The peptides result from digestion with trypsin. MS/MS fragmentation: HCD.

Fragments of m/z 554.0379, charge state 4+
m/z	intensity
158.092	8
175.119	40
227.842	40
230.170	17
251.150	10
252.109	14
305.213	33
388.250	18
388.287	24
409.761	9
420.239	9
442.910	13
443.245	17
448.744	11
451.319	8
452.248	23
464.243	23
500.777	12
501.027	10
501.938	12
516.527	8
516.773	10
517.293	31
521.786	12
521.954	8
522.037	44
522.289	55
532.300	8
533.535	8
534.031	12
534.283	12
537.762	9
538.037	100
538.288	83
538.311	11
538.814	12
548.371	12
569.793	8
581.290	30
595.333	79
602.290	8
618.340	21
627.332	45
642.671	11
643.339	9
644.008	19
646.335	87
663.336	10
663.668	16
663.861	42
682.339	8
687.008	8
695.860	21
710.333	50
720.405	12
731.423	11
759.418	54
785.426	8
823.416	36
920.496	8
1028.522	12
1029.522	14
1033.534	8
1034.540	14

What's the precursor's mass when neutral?
The expression (m/z − 1.00728) × 4 evaluates to 2212.122 Da.

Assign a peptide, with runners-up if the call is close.
(tmtpro)-M(ox)EELHNQEM(ox)QK(tmtpro)R 99%

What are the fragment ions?
175.119 = y1; 627.332 = y7(2+); 695.860 = y8(2+); 464.243 = y8(3+); 501.938 = y9(3+); 452.248 = b1; 581.290 = b2; 710.333 = b3; 823.416 = b4; 537.762 = b6(2+); 158.092 = y1-NH3; 595.333 = y7-CH4SO(2+); 663.861 = y8-CH4SO(2+); 517.293 = b2-CH4SO; 646.335 = b3-CH4SO; 759.418 = b4-CH4SO; 682.339 = a3; 538.037 = prec-CH4SO(4+); 305.213 = tag ion; 538.288 = prec-CH4SO(4+) iso1

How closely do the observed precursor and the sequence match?
From the calculated m/z, 554.0379, an error of 0.0 ppm follows.

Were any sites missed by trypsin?
Missed after K11; count 1.